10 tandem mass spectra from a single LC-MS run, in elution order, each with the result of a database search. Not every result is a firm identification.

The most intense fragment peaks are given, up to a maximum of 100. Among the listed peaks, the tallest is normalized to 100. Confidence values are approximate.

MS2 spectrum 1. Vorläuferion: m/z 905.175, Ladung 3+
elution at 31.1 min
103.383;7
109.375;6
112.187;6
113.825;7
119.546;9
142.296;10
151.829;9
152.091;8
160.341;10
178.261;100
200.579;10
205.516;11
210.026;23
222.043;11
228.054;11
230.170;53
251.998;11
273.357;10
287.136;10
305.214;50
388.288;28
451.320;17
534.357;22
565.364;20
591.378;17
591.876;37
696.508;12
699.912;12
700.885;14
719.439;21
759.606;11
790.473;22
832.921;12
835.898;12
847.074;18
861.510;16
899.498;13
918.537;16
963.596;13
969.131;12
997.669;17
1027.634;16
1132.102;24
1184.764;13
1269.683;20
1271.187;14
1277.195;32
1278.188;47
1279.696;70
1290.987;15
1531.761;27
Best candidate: K[+304.2071]TGQAAGFSYTDANK[+304.2071]NK[+304.2071] (confidence 0.99)
Assigned peaks: 305.214: whole tag; 591.876: y5^2; 1531.761: b12; 1132.102: b16^2; 790.473: b5; 534.357: b2; 719.439: b4; 565.364: y2; 451.320: y1; 997.669: y3; 591.378: b3; 861.510: b6; 918.537: b7; 899.498: precursor-NH3^3; 699.912: y7^2; 287.136: internal TGQ

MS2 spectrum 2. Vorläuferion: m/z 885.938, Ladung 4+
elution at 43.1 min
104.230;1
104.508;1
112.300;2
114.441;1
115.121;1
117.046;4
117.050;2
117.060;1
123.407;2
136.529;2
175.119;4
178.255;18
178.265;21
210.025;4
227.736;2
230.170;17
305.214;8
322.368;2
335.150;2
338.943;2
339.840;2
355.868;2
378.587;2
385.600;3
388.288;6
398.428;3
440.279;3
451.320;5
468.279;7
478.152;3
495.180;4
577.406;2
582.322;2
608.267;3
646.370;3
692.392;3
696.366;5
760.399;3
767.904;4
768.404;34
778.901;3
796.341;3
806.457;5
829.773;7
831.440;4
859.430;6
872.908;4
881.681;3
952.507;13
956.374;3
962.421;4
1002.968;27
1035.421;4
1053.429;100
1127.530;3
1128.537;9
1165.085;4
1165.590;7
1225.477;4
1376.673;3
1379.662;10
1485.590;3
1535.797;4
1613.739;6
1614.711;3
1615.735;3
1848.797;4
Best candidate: [+304.2071]-YNNYK[+304.2071]EDPYSK[+304.2071]GDPC[+57.0215]STIC[+57.0215]C[+57.0215]R via the M+1 peak (confidence 0.99)
Assigned peaks: 1053.429: y8; 768.404: b7^2; 1002.968: y14^2; 952.507: internal PYSK[+304.2071]GD; 305.214: whole tag; 829.773: b13^3; 468.279: b1; 859.430: b4; 696.366: b3; 1225.477: y10; 175.119: y1; 1035.421: y8-H2O; 1535.797: b7; 872.908: y12^2; 495.180: y3; 692.392: internal SK[+304.2071]GD; 608.267: y4; 478.152: y3-NH3; 440.279: a1; 956.374: y7; 796.341: y6; 646.370: b5^2; 335.150: y2; 582.322: b2

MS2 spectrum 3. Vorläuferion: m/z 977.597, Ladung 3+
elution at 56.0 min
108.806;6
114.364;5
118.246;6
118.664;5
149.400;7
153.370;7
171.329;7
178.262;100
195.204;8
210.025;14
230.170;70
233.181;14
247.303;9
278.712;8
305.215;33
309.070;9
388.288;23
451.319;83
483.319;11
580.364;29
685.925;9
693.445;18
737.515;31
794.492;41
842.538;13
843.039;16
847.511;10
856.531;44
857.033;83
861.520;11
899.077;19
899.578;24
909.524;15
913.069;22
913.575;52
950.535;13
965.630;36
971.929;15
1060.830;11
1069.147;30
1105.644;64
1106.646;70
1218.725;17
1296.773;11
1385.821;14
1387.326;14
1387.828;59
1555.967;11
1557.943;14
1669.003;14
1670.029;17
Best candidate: [+304.2071]-K[+304.2071]IDQEGK[+304.2071]IPVDTLEK[+304.2071] via the M+1 peak (confidence 0.98)
Assigned peaks: 451.319: y1; 857.033: b7^2 13C; 1106.646: y7 13C; 1105.644: y7; 913.575: b8^2 13C; 856.531: b7^2; 794.492: y4; 965.630: b3; 305.215: whole tag; 737.515: b1; 580.364: y2; 913.069: b8^2; 693.445: y3; 1218.725: y8; 909.524: y5; 483.319: b3^2; 847.511: b7-H2O^2

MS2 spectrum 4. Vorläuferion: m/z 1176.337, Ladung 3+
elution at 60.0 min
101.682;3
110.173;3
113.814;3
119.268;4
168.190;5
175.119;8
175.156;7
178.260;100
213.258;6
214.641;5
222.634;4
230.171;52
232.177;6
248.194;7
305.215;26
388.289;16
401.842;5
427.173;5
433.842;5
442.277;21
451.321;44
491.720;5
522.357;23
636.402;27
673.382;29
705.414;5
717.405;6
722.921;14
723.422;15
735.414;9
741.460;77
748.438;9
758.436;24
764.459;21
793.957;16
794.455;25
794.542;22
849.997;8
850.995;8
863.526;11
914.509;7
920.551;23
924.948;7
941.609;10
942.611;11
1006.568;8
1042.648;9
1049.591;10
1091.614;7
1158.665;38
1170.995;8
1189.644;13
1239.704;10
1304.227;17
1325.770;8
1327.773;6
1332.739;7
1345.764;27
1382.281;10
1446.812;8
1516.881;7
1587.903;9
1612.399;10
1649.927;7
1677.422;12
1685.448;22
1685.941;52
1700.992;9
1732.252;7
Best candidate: [+304.2071]-GK[+304.2071]FTTSDVAAIETDK[+304.2071]EGVQNAK[+304.2071] via the M+1 peak (confidence 0.99)
Assigned peaks: 741.460: y8^2; 451.321: y1; 673.382: b7^2; 636.402: y3; 1345.764: b7; 305.215: whole tag; 794.455: b10^2 13C; 758.436: b9^2; 920.551: y6; 522.357: y2; 794.542: b2; 764.459: y4; 793.957: b10^2; 723.422: b8^2 13C; 722.921: b8^2; 863.526: y5; 942.611: b3 13C; 1049.591: y7; 941.609: b3; 1042.648: b4

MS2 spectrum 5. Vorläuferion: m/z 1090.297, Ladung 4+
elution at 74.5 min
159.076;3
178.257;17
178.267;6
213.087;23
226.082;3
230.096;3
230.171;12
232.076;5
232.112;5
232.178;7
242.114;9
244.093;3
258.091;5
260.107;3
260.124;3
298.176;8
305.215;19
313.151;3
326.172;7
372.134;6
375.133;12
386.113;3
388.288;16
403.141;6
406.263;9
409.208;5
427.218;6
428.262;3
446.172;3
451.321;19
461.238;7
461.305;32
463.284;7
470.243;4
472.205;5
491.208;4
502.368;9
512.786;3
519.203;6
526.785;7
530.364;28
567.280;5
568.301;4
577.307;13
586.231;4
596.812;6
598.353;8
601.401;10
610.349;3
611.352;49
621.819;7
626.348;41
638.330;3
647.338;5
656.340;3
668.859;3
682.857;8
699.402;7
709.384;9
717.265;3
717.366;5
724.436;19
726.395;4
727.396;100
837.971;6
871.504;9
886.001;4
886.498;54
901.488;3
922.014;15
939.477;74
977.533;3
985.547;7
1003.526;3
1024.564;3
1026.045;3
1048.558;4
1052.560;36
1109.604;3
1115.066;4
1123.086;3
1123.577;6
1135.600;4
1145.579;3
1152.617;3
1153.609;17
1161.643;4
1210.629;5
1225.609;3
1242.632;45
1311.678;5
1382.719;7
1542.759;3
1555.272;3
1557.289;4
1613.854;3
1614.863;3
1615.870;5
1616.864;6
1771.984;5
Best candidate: [+304.2071]-TGYTPDITGTAC[+57.0215]VDLNEC[+57.0215]NQAPK[+304.2071]PC[+57.0215]NFIC[+57.0215]K[+304.2071] via the M+1 peak (confidence 0.85); or [+304.2071]-TGYTPDITGTAC[+57.0215]VDLNEC[+57.0215]N[+0.9840]QAPK[+304.2071]PC[+57.0215]NFIC[+57.0215]K[+304.2071] (confidence 0.05)
The 1 Da shift has two readings: isotope or deamidation.
Assigned peaks for the first candidate: 727.396: b4; 939.477: b6; 886.498: y9^2; 611.352: y2; 1242.632: y7; 626.348: b3; 1052.560: b7; 530.364: internal PK[+304.2071]; 213.087: internal PD; 724.436: y3; 451.321: y1; 305.215: whole tag; 1153.609: b8; 922.014: y10^2; 375.133: internal C[+57.0215]VD; 601.401: internal APK[+304.2071]; 709.384: b4-H2O; 242.114: internal TGT-H2O; 406.263: b1; 502.368: internal PK[+304.2071]-CO; 871.504: y4; 598.353: a3; 463.284: b2; 621.819: y7^2; 699.402: a4; 985.547: y5; 326.172: internal PDI; 1382.719: b11; 372.134: internal PC[+57.0215]N; 403.141: internal C[+57.0215]NQ; 837.971: y8^2; 427.218: internal TPDI; 519.203: internal PC[+57.0215]NF; 232.076: internal AC[+57.0215]; 232.112: internal C[+57.0215]V-CO; 1771.984: y9; 1311.678: b10; 472.205: internal DLNE; 258.091: internal PC[+57.0215]; 1210.629: b9; 1048.558: internal PK[+304.2071]PC[+57.0215]NF; 1135.600: b8-H2O; 1024.564: a7; 1145.579: y6; 244.093: internal NE; 1225.609: y7-NH3; 446.172: internal AC[+57.0215]VD; 1123.086: y13^2; 260.107: internal C[+57.0215]V; 226.082: internal NE-H2O; 230.096: internal PC[+57.0215]-CO; 901.488: internal PK[+304.2071]PC[+57.0215]N; 260.124: internal TGT; 1542.759: b12; 159.076: internal TG; 977.533: y11-NH3^2

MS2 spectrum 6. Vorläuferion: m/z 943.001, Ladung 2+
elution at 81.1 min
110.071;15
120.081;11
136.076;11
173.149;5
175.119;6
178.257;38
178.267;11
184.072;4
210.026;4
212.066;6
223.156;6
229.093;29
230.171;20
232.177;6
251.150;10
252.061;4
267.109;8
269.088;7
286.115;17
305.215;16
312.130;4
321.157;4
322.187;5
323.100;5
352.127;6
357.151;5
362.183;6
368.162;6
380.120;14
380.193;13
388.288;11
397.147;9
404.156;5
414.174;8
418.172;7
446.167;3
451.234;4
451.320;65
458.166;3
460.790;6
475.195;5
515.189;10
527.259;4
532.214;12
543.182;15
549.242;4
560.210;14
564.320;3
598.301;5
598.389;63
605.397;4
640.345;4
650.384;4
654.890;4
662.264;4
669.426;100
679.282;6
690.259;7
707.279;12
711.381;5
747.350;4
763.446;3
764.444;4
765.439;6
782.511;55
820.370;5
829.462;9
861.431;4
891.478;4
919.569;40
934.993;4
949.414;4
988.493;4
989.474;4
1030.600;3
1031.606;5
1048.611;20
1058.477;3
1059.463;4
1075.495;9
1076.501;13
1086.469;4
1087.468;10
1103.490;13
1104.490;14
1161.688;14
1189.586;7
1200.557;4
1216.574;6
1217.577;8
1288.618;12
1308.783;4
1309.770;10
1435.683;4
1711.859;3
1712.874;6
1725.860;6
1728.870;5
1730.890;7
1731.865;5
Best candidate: NNGAGYFLEHLAFK[+304.2071] (confidence 0.99)
Assigned peaks: 669.426: y3; 451.320: y1; 598.389: y2; 782.511: y4; 919.569: y5; 229.093: b2; 1048.611: y6; 286.115: b3; 305.215: whole tag; 110.071: H immonium; 1161.688: y7; 560.210: b6-NH3; 1104.490: b10 13C; 380.193: internal LEH; 1103.490: b10; 707.279: b7-NH3; 120.081: F immonium; 136.076: Y immonium; 251.150: internal HL; 397.147: b5-NH3; 1075.495: a10; 267.109: internal EH; 414.174: b5; 269.088: b3-NH3; 212.066: b2-NH3; 362.183: internal LEH-H2O; 223.156: internal HL-CO; 368.162: internal GYF; 1216.574: b11; 820.370: b8-NH3; 322.187: internal HLA; 357.151: b4; 949.414: b9-NH3; 527.259: internal FLEH; 1086.469: b10-NH3; 451.234: internal EHLA; 654.890: y8^2; 1030.600: y6-H2O

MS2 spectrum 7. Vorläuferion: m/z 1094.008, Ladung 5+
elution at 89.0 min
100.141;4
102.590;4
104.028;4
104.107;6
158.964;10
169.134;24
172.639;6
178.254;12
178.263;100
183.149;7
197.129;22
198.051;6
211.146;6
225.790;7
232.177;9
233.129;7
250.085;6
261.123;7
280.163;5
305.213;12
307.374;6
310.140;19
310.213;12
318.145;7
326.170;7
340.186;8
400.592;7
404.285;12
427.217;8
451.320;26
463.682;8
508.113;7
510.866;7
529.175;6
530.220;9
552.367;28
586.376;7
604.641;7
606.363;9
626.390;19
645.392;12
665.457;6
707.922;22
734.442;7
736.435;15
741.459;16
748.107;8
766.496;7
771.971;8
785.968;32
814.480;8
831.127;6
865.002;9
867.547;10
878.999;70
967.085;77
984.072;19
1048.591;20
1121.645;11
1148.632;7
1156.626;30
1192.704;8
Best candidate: [+304.2071]-VMAVNK[+304.2071]YGVGEPLESEPVLAVDPYGPPDPPK[+304.2071]NPEVTTITK[+304.2071] via the M+1 peak (confidence 0.90)
Assigned peaks: 967.085: y12^2; 878.999: b11^2; 785.968: b9^2; 1156.626: b16^2; 552.367: y2; 451.320: y1; 169.134: internal PV-CO; 707.922: b7^2; 197.129: internal PV; 1048.591: b14^2; 984.072: b13^2; 626.390: b6^2; 310.140: internal PPD; 741.459: internal PPK[+304.2071]N; 736.435: b8^2; 404.285: b1; 305.213: whole tag; 310.213: internal PVL; 1121.645: y15^2; 867.547: y5; 606.363: b3; 748.107: y15^3; 1192.704: y8; 340.186: internal EPL; 814.480: b10^2; 427.217: internal PLES; 261.123: internal PY; 233.129: internal PY-CO; 318.145: internal PYG; 326.170: internal EPV; 183.149: internal PL-CO; 766.496: y4; 665.457: y3; 211.146: internal PL

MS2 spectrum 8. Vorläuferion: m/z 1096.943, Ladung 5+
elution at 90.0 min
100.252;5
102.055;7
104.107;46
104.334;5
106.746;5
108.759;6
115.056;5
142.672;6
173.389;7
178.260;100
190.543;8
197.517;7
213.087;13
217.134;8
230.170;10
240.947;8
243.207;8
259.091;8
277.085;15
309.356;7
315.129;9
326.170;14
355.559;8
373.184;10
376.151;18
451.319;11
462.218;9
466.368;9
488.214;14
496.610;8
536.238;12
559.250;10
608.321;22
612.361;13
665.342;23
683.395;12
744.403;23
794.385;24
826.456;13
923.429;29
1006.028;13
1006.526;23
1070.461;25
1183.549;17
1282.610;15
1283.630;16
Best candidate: [+304.2071]-SESGEEM[+15.9949]LVPFQDAPVEVEENTELPDYLPEDESPTK[+304.2071]EQDK[+304.2071] via the M+2 peak (confidence 0.55)
Assigned peaks: 923.429: b6; 1070.461: b7; 794.385: b5; 665.342: b4; 1006.526: y12^2 13C; 608.321: b3; 376.151: internal PDY; 1183.549: b8; 1282.610: b9; 488.214: internal PFQD; 326.170: internal PVE; 826.456: y9-H2O^2; 1006.028: y12^2; 451.319: y1; 373.184: internal PFQ; 559.250: internal PFQDA; 315.129: internal QDA; 102.055: E immonium

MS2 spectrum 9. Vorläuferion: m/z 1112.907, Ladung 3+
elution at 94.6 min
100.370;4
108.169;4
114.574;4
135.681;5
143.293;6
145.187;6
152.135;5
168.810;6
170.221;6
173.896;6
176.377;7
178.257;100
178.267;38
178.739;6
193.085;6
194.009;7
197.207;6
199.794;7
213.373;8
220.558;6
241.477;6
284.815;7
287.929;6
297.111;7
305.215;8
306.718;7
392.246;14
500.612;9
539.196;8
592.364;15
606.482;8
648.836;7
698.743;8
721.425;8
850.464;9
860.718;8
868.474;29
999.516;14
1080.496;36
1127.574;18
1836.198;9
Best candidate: [+304.2071]-SLSFEMQPDELLEK[+304.2071]PMSPMQYAR via the M+1 peak (confidence 0.90)
Assigned peaks: 1080.496: y9; 868.474: b5; 1127.574: b7; 592.364: b3; 392.246: b1; 999.516: b6; 850.464: b5-H2O; 721.425: b4-H2O; 305.215: whole tag

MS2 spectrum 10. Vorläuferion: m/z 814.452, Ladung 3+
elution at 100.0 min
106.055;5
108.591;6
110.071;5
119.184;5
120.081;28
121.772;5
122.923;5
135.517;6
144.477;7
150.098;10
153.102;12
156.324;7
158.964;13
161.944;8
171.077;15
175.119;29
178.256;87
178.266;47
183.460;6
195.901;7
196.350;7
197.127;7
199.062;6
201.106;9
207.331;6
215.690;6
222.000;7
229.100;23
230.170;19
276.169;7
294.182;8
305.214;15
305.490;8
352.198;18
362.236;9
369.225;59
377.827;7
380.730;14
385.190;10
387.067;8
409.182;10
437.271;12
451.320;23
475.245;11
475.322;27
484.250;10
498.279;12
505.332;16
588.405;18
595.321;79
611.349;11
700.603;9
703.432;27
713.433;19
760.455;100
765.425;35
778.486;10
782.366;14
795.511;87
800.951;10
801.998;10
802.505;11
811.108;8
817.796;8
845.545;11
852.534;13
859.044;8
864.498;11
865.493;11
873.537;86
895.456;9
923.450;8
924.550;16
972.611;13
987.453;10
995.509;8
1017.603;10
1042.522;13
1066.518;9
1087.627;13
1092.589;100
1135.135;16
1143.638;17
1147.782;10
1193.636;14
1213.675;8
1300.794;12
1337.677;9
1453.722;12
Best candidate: [+304.2071]-GLLDGLVNGSTPM[+15.9949]VGIPEPPR via the M+2 peak (confidence 0.50); or [+304.2071]-GLLDGLVN[+0.9840]GSTPM[+15.9949]VGIPEPPR via the M+1 peak (confidence 0.45)
The 1 Da shift has two readings: isotope or deamidation.
Assigned peaks for the first candidate: 760.455: b5; 873.537: b6; 595.321: y5; 369.225: y3; 765.425: y7; 175.119: y1; 703.432: b4; 475.322: b2; 352.198: y3-NH3; 588.405: b3; 305.214: whole tag; 972.611: b7; 845.545: a6; 864.498: y8; 362.236: b1; 1213.675: b10-NH3

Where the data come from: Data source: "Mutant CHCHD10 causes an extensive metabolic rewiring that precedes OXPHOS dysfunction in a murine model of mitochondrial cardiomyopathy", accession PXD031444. Organism: Mus musculus. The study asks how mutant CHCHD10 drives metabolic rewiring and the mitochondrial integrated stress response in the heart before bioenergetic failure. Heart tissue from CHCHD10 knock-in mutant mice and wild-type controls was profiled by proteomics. The sample: material: heart. The protein sample was treated with trypsin for digestion. Mass spectrometer: Orbitrap Fusion Lumos. Fragmentation method: HCD.